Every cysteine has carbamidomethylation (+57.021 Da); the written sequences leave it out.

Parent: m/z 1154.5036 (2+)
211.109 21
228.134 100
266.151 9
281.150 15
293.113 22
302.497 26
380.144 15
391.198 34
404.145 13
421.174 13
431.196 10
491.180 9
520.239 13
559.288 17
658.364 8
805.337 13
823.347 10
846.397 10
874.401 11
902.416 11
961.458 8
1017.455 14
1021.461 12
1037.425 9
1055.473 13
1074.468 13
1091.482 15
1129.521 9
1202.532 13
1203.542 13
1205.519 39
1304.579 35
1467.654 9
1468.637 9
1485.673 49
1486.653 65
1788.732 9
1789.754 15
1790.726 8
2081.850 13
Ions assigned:
mz,ion
228.134,b(2)
391.198,b(3)
293.113,internal YE
211.109,b(2)-NH3
559.288,internal PADFK
380.144,internal YES
281.150,y(2)
520.239,b(4)
421.174,internal QYE
805.337,b(7)-H2O
1203.542,y(10) 13C
1055.473,y(9)
1202.532,y(10)
823.347,b(7)
431.196,internal PADF
1467.654,y(13)-H2O
1468.637,y(13)-NH3
Proposed peptide: VQYESSEPADFKVDEDGMVY
Estimated confidence: highly likely, 90%
Modifications: none
Molecular formula: C101H146N22O38S
Calculated mass: 2306.9889 Da
Error: +1.6 ppm
Intensity explained: 45%
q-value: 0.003
Protein: Cadherin-2 (CDH2, P19022)
Organism: Homo sapiens
Observed mass: 2306.993 Da
Termini: one end was not made by the enzyme
Residues whose order the peaks leave open: V1-Q2, S5-E7, P8-D10, K12-M18, V19-Y20

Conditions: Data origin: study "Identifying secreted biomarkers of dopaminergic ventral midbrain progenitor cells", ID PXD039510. Sampled organism(s): Homo sapiens. Day 17 low-protein (0.2% N2) culture supernatant: urea denaturation, DTT/IAA, ethanol precipitation, trypsin digestion, iRT peptides; vesicles enriched by ultracentrifugation. Label-free DDA/DIA on Q Exactive HF-X. The sample: method: label-free LC-MS/MS, Q Exactive HF-X. Enzyme: trypsin. Peptides were fragmented with HCD.